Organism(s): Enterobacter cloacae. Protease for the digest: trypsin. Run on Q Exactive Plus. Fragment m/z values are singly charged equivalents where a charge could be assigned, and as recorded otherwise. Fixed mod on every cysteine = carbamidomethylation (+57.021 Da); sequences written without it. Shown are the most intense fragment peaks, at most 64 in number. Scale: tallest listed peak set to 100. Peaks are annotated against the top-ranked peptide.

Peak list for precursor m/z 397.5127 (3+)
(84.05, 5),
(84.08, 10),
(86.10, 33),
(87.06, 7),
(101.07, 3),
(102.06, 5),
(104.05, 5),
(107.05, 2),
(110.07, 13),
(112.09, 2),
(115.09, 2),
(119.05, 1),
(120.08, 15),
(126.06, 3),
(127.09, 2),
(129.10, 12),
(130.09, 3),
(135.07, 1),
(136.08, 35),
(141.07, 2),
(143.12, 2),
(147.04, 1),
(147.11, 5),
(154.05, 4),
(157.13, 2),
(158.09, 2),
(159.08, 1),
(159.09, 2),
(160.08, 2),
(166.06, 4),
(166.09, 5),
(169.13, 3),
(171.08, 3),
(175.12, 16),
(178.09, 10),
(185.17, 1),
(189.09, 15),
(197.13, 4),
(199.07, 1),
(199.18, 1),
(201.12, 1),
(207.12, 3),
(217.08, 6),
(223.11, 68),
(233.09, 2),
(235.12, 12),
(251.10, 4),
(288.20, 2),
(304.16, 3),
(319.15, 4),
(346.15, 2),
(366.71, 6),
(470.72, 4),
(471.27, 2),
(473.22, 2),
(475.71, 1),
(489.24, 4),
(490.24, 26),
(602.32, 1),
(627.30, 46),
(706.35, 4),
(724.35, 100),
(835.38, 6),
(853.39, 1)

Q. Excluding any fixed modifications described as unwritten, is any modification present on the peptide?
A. No, none.

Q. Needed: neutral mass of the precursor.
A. Result 1189.516 Da; calc: (m/z − 1.00728) × 3.

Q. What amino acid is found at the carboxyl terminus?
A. R = arginine.

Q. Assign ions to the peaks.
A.
724.35,y5
223.11,a2
627.30,y4
136.08,Imm-Y
490.24,y3
175.12,y1
189.09,int SE-28
110.07,Imm-H
235.12,int PH
835.38,y6-18
217.08,int SE
102.06,Imm-E
84.05,Imm-E-18
470.72,y7^2
706.35,y5-18
251.10,b2
304.16,y2
207.12,int PH-28
112.09,Imm-R-17
473.22,y3-17
158.09,y1-17
233.09,b2-18
159.09,Imm-W
199.07,int SE-18

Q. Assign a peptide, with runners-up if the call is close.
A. SYSEPHWER
Chance of being right: 99%
Not ruled out: none close

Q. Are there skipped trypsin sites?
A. Zero missed sites.

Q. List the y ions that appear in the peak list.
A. y1, y2, y3, y4, y5 and y7.